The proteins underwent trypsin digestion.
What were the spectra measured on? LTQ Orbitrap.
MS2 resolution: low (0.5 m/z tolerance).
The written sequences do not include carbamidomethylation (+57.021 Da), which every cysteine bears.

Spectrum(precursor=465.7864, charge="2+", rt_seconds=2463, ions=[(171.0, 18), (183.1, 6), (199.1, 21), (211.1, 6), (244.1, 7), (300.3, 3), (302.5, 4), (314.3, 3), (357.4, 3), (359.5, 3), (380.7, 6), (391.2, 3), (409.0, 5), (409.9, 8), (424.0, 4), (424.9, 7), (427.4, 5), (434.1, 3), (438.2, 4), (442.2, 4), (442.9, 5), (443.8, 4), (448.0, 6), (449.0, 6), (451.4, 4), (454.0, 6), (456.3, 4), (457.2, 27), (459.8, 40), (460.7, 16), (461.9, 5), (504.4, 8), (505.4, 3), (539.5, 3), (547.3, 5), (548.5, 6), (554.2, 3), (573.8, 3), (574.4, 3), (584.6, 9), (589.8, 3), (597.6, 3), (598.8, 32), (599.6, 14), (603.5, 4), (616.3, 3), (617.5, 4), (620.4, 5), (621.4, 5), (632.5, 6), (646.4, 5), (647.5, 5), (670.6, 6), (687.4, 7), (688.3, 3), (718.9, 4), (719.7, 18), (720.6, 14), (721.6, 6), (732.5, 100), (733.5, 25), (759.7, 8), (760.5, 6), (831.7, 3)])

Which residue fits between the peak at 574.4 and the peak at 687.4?
Peak-to-peak difference 113.0; matches leucine or isoleucine (L/I), residue mass 113.1.

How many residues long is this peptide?
A total of 8 residues.

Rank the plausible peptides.
VVDIFIPK
Confidence in the match: 99%

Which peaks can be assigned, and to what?
171.0: a2; 199.1: b2; 244.1: y2; 504.4: y4; 505.4: y4 isotope; 574.4: b5; 687.4: b6; 688.3: b6 isotope; 732.5: y6; 733.5: y6 isotope